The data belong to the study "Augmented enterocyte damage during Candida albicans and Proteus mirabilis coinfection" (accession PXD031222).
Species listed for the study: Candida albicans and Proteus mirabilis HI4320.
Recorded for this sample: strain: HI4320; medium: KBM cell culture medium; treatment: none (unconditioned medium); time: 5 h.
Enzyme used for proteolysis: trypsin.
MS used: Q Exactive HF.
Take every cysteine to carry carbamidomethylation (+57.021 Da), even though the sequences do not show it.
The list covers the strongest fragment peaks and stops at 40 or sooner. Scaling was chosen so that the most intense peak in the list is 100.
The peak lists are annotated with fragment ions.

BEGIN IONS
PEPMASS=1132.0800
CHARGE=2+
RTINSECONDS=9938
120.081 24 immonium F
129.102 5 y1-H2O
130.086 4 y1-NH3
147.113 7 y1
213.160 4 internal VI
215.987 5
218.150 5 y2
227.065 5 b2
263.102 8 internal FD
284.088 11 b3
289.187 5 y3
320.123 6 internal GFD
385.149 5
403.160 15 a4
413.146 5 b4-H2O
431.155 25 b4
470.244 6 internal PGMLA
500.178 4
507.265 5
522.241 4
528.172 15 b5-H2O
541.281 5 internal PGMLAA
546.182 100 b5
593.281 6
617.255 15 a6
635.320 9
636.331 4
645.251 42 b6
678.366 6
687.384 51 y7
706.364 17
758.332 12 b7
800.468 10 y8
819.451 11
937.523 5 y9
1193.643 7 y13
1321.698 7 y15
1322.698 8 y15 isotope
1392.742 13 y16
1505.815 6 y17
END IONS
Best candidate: EN[Ammonia-loss]GFDVIIAGAGGAAHLPGMLAAK
Est. probability: 70%